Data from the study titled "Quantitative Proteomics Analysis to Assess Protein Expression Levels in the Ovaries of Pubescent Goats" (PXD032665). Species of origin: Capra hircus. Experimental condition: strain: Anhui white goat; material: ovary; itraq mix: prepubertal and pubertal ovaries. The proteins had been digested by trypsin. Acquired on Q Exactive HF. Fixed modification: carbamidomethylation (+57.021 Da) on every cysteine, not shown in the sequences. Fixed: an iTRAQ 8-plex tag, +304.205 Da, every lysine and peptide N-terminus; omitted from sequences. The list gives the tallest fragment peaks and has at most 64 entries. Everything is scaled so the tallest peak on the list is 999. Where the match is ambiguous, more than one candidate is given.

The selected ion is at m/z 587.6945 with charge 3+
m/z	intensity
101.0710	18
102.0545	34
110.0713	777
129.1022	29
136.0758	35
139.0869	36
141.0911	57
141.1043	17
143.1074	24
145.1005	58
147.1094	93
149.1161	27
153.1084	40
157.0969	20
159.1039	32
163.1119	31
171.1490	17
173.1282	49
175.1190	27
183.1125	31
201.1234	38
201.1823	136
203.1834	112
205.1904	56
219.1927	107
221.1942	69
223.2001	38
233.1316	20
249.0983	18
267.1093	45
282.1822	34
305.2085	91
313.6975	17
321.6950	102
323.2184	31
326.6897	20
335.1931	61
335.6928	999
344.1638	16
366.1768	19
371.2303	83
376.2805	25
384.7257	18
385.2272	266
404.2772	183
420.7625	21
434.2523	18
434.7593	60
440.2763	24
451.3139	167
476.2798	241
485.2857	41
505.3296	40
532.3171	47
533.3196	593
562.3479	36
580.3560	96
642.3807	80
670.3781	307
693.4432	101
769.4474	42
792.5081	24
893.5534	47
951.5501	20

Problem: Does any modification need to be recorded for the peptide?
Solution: No modification to report.

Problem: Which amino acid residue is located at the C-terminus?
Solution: Lysine, i.e. K.

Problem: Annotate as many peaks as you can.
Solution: [(451.3139, "y1 +K"), (580.3560, "y2 +E"), (693.4432, "y3 +L"), (792.5081, "y4 +V"), (893.5534, "y5 +T"), (404.2772, "b1 +V"), (533.3196, "b2 +E"), (670.3781, "b3 +H"), (335.6928, "b3^2"), (769.4474, "b4 +V"), (385.2272, "b4^2"), (434.7593, "b5^2 +V"), (485.2857, "b6^2 +T"), (562.3479, "y2-H2O"), (326.6897, "b3-H2O^2"), (951.5501, "b6-H2O"), (476.2798, "b6-H2O^2"), (376.2805, "a1"), (505.3296, "a2"), (642.3807, "a3"), (173.1282, "internal-VT-CO"), (183.1125, "internal-VT-H2O"), (201.1234, "internal-VT"), (249.0983, "internal-EH-H2O"), (267.1093, "internal-EH"), (366.1768, "internal-EHV"), (102.0545, "imm. E"), (110.0713, "imm. H"), (305.2085, "cleaved tag")]

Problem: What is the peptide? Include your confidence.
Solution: VEHVVTVLEK - secure, 99%

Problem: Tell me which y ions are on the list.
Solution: y1, y2, y3, y4 and y5.

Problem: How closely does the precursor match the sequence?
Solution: The m/z should be 587.6959 in theory, so the error is -2.3 ppm.

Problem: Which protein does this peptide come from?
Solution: UDP-glucose ceramide glucosyltransferase-like 1 (UGGT1, A0A452F050), residues 586 to 595; number of other genes with the same peptide: 1.